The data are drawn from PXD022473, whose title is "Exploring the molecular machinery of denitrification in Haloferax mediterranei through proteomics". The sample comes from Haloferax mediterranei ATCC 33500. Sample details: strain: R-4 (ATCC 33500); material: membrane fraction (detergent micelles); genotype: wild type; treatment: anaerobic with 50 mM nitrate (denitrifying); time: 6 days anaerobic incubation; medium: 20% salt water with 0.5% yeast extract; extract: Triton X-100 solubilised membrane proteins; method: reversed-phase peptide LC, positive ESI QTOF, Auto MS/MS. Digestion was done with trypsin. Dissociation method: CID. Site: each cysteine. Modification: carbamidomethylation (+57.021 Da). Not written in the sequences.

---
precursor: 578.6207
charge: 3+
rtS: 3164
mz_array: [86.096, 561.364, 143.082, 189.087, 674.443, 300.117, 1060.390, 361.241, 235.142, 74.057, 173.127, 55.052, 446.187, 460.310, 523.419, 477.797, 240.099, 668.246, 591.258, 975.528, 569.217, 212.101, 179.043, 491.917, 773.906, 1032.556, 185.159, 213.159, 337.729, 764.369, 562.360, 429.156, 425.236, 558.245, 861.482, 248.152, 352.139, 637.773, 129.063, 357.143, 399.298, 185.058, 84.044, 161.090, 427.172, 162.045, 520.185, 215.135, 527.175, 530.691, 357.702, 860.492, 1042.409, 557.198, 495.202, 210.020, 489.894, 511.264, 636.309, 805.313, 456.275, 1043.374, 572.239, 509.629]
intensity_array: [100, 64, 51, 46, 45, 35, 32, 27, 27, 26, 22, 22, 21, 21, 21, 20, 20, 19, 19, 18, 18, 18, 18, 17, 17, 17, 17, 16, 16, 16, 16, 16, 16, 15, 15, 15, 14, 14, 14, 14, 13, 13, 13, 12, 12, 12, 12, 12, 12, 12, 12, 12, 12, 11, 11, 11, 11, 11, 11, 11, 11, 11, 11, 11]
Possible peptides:
  STEGAQQGDDAITVLTK	0.99
Chemical formula: C71H120N20O30; Theoretical neutral mass: 1732.8479 Da; Mass error: -4.4 ppm; Matched intensity: 39%; Bond coverage: 9 of 16; Observed mass: 1732.840 Da; Residues the ladder does not order: S1-T2, E3-A5, D10-A11, L15-K17
What each peak is: 361.241 is y3, 460.310 is y4, 561.364 is y5, 674.443 is y6, 337.729 is y6^2, 860.492 is y8, 975.528 is y9, 1032.556 is y10, 189.087 is b2, 446.187 is b5, 300.117 is b3-H2O, 357.143 is b4-H2O, 1042.409 is b11-H2O, 1043.374 is b11-NH3, 161.090 is a2, 84.044 is imm. E-H2O, 86.096 is imm. L/I